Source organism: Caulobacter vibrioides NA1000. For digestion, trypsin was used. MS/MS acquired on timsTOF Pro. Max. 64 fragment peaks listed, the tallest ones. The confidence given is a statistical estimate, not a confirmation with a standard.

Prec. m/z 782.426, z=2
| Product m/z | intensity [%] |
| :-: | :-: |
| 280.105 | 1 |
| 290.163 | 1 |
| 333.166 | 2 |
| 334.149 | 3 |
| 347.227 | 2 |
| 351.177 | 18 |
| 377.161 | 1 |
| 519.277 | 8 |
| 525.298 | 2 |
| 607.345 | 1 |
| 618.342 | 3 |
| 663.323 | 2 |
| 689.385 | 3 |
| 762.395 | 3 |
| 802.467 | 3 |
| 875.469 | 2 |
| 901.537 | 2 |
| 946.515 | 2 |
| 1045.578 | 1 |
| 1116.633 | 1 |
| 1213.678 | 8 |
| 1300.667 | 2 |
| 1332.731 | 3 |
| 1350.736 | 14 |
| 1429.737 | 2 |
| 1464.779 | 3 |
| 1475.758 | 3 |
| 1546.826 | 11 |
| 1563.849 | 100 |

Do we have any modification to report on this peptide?
Modifications to report: none.

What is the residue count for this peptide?
The peptide is 15 residues long.

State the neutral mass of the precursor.
The expression (m/z − 1.00728) × 2 evaluates to 1562.837 Da.

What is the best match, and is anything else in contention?
VNHPSQVLAVGDTVK
Estimated probability: 0.99
Competing matches: none

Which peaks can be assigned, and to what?
mz,ion
333.166,b3-H2O
334.149,b3-NH3
347.227,y3
351.177,b3
519.277,y5
607.345,y12²⁺
618.342,y6
663.323,b6
689.385,y7
762.395,b7
802.467,y8
875.469,b8
901.537,y9
946.515,b9
1045.578,b10
1116.633,y11
1213.678,y12
1300.667,b13-H2O
1332.731,y13-H2O
1350.736,y13
1464.779,y14
1563.849,prec

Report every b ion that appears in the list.
b3, b6, b7, b8, b9 and b10.

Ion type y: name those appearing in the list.
y3, y5, y6, y7, y8, y9, y11, y12, y13 and y14.